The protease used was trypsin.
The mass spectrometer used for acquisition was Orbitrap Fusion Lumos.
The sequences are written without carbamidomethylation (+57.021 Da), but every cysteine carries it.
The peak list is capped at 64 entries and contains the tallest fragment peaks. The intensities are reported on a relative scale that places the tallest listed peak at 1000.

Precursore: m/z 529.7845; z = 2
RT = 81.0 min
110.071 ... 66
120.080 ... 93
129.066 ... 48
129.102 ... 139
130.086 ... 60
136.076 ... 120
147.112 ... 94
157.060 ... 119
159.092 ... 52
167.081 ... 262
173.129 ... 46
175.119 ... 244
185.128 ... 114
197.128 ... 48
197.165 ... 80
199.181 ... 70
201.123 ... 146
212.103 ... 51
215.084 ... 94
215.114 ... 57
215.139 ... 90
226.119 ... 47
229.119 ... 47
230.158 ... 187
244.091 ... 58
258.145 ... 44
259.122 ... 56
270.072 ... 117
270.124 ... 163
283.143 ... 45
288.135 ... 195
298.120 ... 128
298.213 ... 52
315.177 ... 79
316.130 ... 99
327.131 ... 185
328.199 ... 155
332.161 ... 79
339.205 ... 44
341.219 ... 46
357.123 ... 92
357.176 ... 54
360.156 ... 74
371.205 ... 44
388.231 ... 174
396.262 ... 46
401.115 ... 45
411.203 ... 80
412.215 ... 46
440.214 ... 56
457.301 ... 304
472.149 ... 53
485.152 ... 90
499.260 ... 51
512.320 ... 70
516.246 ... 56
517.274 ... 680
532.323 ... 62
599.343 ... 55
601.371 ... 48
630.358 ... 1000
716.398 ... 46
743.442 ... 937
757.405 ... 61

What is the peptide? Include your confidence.
EWLLENVR (confident, 99%)

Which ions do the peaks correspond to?
159.092 W immonium
175.119 y1+
244.091 internal-EN
288.135 a2+
298.120 b2-H2O+
316.130 b2+
357.176 internal-LEN
371.205 y3-NH3+
388.231 y3+
411.203 b3-H2O+
499.260 y4-H2O+
517.274 y4+
630.358 y5+
743.442 y6+

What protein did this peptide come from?
Cyclic nucleotide-binding domain-containing protein (g.38966, A0A1B6FI62, Cuerna arida), residues 258 to 265.

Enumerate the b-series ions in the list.
b2.

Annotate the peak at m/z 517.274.
m/z 517.274 is due to y4+, that is, the last 4 residues (ENVR), charge 1+.

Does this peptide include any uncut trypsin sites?
None present.